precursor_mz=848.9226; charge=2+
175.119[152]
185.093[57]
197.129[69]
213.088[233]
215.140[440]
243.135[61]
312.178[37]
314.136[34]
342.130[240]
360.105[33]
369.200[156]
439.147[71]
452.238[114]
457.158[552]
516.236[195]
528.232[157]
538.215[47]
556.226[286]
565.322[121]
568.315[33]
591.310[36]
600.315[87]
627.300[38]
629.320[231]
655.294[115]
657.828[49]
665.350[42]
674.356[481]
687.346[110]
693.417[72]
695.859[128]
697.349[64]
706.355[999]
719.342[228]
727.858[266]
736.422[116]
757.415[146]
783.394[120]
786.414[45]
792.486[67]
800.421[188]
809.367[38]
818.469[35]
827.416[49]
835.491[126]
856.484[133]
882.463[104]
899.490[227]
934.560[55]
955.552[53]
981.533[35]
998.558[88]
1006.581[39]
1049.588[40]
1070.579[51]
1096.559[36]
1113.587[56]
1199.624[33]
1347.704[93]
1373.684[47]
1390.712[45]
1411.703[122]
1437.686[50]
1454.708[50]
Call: not identified

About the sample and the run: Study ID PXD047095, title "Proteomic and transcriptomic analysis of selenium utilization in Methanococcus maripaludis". The sample was sourced from Methanococcus maripaludis. Recorded for this sample: strain: JJ (DSM 2067); genome: CP026606; material: cells; medium: McSe medium. The protease used was trypsin. Instrument: Q Exactive, HCD.